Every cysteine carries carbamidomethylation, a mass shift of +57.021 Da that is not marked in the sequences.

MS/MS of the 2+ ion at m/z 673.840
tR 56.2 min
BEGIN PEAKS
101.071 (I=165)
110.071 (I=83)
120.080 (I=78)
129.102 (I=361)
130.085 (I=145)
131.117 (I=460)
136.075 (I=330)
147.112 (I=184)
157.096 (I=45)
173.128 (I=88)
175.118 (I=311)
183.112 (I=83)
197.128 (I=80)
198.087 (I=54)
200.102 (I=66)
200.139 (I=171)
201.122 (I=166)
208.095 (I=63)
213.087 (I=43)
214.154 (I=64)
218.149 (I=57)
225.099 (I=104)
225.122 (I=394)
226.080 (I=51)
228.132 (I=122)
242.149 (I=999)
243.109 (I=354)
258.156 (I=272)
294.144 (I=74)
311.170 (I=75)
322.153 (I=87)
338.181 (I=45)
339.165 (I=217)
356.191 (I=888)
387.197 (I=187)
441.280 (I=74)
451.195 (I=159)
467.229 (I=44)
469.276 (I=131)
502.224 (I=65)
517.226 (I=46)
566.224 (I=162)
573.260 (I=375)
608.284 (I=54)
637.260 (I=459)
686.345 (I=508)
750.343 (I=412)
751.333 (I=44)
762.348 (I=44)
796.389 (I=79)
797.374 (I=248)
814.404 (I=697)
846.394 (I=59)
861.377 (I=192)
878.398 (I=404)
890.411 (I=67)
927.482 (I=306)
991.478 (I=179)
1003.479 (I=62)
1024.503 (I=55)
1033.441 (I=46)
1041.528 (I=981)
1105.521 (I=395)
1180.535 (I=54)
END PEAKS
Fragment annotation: 101.07 -> imm. Q, 175.12 -> y1+, 200.14 -> int(NI-CO), 214.15 -> a2+, 225.12 -> b2-NH3+, 228.13 -> int(NI), 242.15 -> b2+, 243.11 -> int(QN), 258.16 -> y2-CH4SO+, 322.15 -> y2+, 338.18 -> b3-H2O+, 339.17 -> b3-NH3+, 356.19 -> b3+, 387.20 -> y3-CH4SO+, 441.28 -> a4+, 451.20 -> y3+, 469.28 -> b4+, 502.22 -> y4-CH4SO+, 566.22 -> y4+, 573.26 -> y5-CH4SO+, 608.28 -> y10-H2O++, 637.26 -> y5+, 686.35 -> y6-CH4SO+, 750.34 -> y6+, 814.40 -> y7-CH4SO+, 861.38 -> y7-NH3+, 878.40 -> y7+, 927.48 -> y8-CH4SO+, 991.48 -> y8+, 1041.53 -> y9-CH4SO+, 1105.52 -> y9+
Leading candidate: IQNIQIADEM(+15.99)R
Estimated probability: 0.99
Modifications: oxidation on M10 | Elemental formula: C55H95N17O20S | Share of listed intensity explained: 74% | Backbone bonds with an ion: 9 of 10 | Protein match: Ig-like domain-containing protein (MEDL_45308, A0A8S3TS56) | Protein's organism: Mytilus edulis | Precursor neutral mass: 1345.665 Da | Order not shown by the fragments: I1-Q2

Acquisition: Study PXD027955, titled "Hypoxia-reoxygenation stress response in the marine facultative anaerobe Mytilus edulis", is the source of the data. Species sampled: Mytilus edulis. Sample conditions: material: digestive gland mitochondria; extract: phosphoprotein enrichment; treatment: hypoxia-reoxygenation (10 min anoxia, 15 min reoxygenation). Proteins were digested with trypsin. The instrument was Q Exactive.